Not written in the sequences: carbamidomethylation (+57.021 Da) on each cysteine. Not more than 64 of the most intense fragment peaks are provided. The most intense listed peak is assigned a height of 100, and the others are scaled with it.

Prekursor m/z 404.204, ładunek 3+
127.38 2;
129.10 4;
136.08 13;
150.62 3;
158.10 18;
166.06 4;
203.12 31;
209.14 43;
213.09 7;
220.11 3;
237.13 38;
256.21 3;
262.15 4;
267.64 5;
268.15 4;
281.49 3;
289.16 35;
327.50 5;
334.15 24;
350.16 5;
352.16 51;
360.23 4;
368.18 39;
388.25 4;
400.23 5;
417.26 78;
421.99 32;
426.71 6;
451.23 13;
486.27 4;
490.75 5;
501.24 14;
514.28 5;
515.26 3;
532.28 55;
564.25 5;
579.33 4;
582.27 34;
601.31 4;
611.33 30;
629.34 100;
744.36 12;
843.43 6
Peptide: MVHVDPDGGRK
Chance of being right: 99%
Could also be: none found
Molecular formula: C50H83N17O16S; Theoretical neutral mass: 1209.5924 Da; Bonds covered: 7 of 10; Precursor neutral mass: 1209.590 Da; Order taken from the database: M1-V2, G9-K11
Marked peaks:
m/z 129.10: y1-H2O
m/z 203.12: a2
m/z 213.09: internal DP
m/z 237.13: internal VH
m/z 327.50: y9+++
m/z 350.16: b3-H2O
m/z 352.16: internal HVD
m/z 360.23: y3
m/z 368.18: b3
m/z 400.23: y4-NH3
m/z 417.26: y4
m/z 451.23: internal VHVD
m/z 490.75: y9++
m/z 514.28: y5-H2O
m/z 532.28: y5
m/z 582.27: b5
m/z 611.33: y6-H2O
m/z 629.34: y6
m/z 744.36: y7
m/z 843.43: y8

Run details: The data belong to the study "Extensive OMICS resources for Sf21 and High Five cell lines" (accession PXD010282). Species in the dataset: Spodoptera frugiperda and Trichoplusia ni. Sample details: strain: High Five; material: cells; extract: tryptic peptides, high pH reversed-phase prefractionated; method: MaxQuant Andromeda peak list, HCD FTMS. Digestion: trypsin. Fragment m/z values are singly charged equivalents where a charge could be assigned, and as recorded otherwise.